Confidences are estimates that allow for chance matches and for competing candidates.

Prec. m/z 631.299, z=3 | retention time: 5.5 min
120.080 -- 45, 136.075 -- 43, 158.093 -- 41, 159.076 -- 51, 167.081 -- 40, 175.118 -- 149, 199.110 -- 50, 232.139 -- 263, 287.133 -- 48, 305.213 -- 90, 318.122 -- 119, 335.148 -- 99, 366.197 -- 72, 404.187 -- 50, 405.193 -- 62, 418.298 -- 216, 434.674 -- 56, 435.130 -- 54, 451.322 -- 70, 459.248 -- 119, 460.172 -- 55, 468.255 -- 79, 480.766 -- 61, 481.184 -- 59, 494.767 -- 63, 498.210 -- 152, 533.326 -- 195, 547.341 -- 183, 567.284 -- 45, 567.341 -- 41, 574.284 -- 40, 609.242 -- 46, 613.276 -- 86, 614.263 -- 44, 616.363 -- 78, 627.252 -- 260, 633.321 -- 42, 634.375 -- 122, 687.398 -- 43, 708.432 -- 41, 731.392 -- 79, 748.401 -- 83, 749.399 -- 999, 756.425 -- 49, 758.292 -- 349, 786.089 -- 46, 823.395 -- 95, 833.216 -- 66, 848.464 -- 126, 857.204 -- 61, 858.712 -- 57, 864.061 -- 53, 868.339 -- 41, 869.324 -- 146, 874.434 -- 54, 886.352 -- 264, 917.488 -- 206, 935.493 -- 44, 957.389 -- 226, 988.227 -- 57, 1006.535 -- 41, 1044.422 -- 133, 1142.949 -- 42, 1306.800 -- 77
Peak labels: y1 175.118, y2 335.148, y3 498.210, y4 627.252, y5 758.292, y6 886.352, y7 957.389, y8 1044.422, b1 418.298, b2 547.341, b3 634.375, b4 749.399, b5 848.464, b6 935.493, b7 1006.535, y1-NH3 158.093, y2-NH3 318.122, y3-NH3 481.184, y4-H2O 609.242, y6-H2O 868.339, y6-NH3 869.324, y6-H2O 2+ 434.674, b3-H2O 616.363, b4-H2O 731.392, b6-H2O 917.488, SA internal 159.076, SAQ internal 287.133, imm Y 136.075, whole tag 305.213
Peptide call: [+304.2071]-LESDVSAQMEYC[+57.0215]R - 99%
PTMs: a TMTpro tag on the N-terminus and carbamidomethylation on C12
Molecular formula: C72[13C]7H127N19[15N]2O28S2
Monoisotopic mass: 1890.8776 Da
Bond coverage: 12 of 12
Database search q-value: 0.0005
Protein match: Fibrinogen beta chain (FGB, P02675)
Position in protein: 212-224
Species: Homo sapiens
Measured neutral mass: 1890.875 Da
Order not shown by the fragments: none

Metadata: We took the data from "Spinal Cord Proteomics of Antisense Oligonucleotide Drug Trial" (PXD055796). Sample from Homo sapiens. Sample details: run type: fraction series; material: spinal cord tissue; extract: high-pH reversed-phase peptide fraction; fraction: 49. Proteins were digested with trypsin. How were the spectra acquired? On Orbitrap Astral, using HCD.